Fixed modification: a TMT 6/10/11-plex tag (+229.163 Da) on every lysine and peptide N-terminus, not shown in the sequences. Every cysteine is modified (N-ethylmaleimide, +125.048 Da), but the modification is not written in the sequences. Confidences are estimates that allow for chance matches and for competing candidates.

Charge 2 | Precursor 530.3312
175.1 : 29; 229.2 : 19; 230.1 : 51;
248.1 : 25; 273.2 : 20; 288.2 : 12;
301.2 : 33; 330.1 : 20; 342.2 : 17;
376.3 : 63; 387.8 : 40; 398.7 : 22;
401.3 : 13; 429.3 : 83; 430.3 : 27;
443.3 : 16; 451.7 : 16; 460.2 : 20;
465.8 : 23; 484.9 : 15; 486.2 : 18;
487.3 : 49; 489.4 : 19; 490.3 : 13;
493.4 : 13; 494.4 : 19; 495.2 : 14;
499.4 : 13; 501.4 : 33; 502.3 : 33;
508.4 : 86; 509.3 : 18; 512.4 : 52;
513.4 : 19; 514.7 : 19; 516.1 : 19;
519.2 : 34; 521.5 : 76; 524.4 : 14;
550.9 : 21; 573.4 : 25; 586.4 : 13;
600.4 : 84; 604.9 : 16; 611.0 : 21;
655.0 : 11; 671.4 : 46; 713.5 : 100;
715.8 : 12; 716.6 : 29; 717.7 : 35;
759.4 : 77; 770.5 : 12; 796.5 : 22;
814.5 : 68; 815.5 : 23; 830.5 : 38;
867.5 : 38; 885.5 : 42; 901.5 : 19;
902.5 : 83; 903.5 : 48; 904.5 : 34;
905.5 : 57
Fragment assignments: 175.1 y1 | 229.2 y2-NH3 | 273.2 a1 | 301.2 b1 | 460.2 y4 | 487.3 b2 | 521.5 p-H2O²⁺ | 573.4 y5 | 600.4 b3 | 713.5 b4 | 759.4 y6 | 796.5 b5-H2O | 814.5 b5 | 815.5 b5 isotope | 867.5 b6-H2O | 885.5 b6
Best match: AWLITAR
Assignment confidence: 99%
Monoisotopic mass: 1058.6440 Da; Bond coverage: 6 of 6; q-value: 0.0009; Taxon: Mus musculus; Measured neutral mass: 1058.648 Da; Order taken from the database: none

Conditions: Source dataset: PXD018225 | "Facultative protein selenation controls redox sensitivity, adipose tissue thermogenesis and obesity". Species sampled: Mus musculus. Proteins were subjected to digestion with trypsin. The spectra come from LTQ Orbitrap Velos, and fragmentation was by CID. Expect fragment mass errors of up to 0.5 m/z.